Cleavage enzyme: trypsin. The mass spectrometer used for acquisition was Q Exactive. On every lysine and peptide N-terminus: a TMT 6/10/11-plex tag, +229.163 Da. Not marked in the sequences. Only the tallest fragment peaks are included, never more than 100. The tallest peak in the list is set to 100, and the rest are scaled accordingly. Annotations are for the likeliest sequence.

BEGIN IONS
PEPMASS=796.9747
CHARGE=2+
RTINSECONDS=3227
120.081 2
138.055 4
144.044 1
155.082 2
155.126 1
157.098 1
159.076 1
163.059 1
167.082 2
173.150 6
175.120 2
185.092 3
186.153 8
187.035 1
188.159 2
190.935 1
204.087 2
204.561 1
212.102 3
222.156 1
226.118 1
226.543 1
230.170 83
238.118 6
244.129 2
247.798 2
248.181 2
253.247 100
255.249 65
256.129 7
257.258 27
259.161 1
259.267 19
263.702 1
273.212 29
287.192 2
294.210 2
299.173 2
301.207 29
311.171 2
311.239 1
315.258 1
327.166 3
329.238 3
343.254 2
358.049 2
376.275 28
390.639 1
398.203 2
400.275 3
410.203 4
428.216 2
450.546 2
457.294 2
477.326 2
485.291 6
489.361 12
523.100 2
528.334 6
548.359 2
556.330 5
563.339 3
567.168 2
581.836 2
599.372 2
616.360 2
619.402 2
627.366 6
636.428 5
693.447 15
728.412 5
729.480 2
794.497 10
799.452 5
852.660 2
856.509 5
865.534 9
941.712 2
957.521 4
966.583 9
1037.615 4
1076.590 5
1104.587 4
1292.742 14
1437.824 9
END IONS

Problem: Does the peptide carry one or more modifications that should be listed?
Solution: None to report.

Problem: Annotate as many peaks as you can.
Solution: 376.275 = y1, 489.361 = y2, 636.428 = y3, 693.447 = y4, 794.497 = y5, 865.534 = y6, 966.583 = y7, 1037.615 = y8, 1292.742 = y11, 301.207 = b1, 485.291 = b3, 556.330 = b4, 627.366 = b5, 728.412 = b6, 799.452 = b7, 957.521 = b9, 1104.587 = b10, 619.402 = y3-NH3, 273.212 = a1, 457.294 = a3, 528.334 = a4, 599.372 = a5, 1076.590 = a10, 226.118 = AAT-H2O internal, 238.118 = PSA-H2O internal, 244.129 = AAT internal, 256.129 = PSA internal, 327.166 = PSAA internal, 428.216 = PSAAT internal, 120.081 = imm. F, 230.170 = whole tag

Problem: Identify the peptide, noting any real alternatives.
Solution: APSAATATGFLK
Probability: 0.99

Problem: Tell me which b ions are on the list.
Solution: b1, b3, b4, b5, b6, b7, b9 and b10.

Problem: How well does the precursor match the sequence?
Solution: Error in ppm: +0.6 (calculated m/z 796.9742).

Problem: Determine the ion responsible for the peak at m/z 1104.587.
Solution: That's b10 at m/z 1104.587, in other words the first 10 residues (APSAATATGF), charge 1+.